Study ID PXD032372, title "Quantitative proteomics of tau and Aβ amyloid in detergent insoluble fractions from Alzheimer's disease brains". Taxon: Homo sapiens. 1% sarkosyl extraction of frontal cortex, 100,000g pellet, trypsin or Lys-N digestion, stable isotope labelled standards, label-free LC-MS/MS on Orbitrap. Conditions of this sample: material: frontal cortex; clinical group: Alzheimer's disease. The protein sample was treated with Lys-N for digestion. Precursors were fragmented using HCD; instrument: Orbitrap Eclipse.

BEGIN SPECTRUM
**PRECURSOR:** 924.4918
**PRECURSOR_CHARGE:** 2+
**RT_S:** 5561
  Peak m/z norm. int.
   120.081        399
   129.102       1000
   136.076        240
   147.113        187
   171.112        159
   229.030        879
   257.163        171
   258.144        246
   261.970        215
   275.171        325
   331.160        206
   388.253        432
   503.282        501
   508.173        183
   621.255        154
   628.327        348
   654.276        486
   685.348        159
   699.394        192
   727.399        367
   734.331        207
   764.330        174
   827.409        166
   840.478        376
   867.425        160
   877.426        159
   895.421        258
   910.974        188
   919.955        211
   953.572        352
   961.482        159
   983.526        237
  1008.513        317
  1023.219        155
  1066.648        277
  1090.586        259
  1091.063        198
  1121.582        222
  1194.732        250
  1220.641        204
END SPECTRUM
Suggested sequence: KSDPSIVLLLQC[Trioxidation]DIQK
Posterior probability: 90%
Matched intensity: 60%
Cleavages seen: 11 of 15
Protein's organism: Homo sapiens
Measured neutral mass: 1846.969 Da
Order taken from the database: K1-D3, P4-I6
Fragment assignments:
ion	m/z
y1-H2O	129.102
y4	503.282
y5	654.276
y3	388.253
b8	840.478
b7	727.399
b9	953.572
b6	628.327
y2	275.171
y8	1008.513
b10	1066.648
y7	895.421
b11	1194.732
y2-NH3	258.144
y9	1121.582
b3	331.160
y10	1220.641
y1	147.113
int LQC[Trioxidation]D	508.173
y6-H2O	764.330
y2-H2O	257.163